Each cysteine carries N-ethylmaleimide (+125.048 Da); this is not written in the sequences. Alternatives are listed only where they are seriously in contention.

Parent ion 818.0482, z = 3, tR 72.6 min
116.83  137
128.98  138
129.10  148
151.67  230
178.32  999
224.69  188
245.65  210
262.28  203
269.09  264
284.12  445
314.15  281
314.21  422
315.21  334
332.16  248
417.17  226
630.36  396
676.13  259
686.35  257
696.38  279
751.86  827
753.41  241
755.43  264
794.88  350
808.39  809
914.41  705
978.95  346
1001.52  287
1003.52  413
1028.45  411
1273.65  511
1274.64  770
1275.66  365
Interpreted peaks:
m/z 129.10: y_1-18
m/z 284.12: b_3
m/z 751.86: y_13^2
m/z 914.41: y_15^2
m/z 978.95: y_16^2
m/z 1028.45: y_17^2
Candidate peptides: {"GPEIVEPCFIHEDAQIDDTAK": "90%"}
Monoisotopic mass: 2451.1264 Da | Explained intensity: 24% | Bond coverage: 5 of 20 | Order not fixed by the main ion series: G1-E3, P7-C8, F9-K21

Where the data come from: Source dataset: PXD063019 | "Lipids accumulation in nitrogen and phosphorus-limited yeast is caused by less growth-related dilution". The study covers Yarrowia lipolytica and Rhodotorula toruloides. The protease here was trypsin. Method used for fragmentation: HCD.